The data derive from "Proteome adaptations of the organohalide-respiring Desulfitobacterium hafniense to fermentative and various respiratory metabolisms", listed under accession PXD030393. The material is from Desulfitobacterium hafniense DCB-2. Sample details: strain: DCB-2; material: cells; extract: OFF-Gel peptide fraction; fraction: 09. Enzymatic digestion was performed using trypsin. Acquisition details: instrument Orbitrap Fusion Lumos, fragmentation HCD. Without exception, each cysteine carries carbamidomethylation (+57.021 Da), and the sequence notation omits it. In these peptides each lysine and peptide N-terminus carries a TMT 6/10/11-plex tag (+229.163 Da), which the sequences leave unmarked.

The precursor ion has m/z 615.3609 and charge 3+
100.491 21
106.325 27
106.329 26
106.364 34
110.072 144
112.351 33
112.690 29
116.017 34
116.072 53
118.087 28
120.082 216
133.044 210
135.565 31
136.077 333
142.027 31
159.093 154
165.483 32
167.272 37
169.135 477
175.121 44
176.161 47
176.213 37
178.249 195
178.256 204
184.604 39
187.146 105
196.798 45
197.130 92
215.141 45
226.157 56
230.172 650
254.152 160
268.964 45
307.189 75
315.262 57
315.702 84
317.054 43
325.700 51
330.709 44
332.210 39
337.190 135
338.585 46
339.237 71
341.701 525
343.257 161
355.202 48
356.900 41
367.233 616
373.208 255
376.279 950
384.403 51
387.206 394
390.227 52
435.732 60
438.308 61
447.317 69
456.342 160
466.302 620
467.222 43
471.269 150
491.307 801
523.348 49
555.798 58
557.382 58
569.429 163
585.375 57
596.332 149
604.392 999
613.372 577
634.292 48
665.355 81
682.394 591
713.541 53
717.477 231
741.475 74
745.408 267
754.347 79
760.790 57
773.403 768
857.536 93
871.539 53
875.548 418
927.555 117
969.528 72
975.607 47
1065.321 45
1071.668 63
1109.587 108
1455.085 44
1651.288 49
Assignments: 110.072 = immonium H | 120.082 = immonium F | 133.044 = immonium C(cam) | 169.135 = internal PV-CO | 187.146 = internal TI-CO | 197.130 = internal PV | 215.141 = internal TI | 230.172 = tag ion | 254.152 = internal PVG | 307.189 = b3²⁺ | 339.237 = a1 | 355.202 = internal PVGT | 367.233 = b1 | 376.279 = y1 | 387.206 = b4²⁺ | 435.732 = b5²⁺ | 438.308 = a2 | 466.302 = b2 | 491.307 = y2 | 585.375 = a3 | 604.392 = y3 | 613.372 = b3 | 717.477 = y4 | 745.408 = a4 | 773.403 = b4 | 857.536 = y6-H2O | 875.548 = y6 | 969.528 = b6 | 1071.668 = y8 | 1109.587 = b8-H2O
Call: HVFCPVGTILDK 99%
Monoisotopic mass: 1843.0432 Da; Error: +9.6 ppm; Protein match: FMN-binding domain protein (Dhaf_0738, B8FW16); Protein positions: 353-364; Organism: Desulfitobacterium hafniense; Termini: one end was not made by the enzyme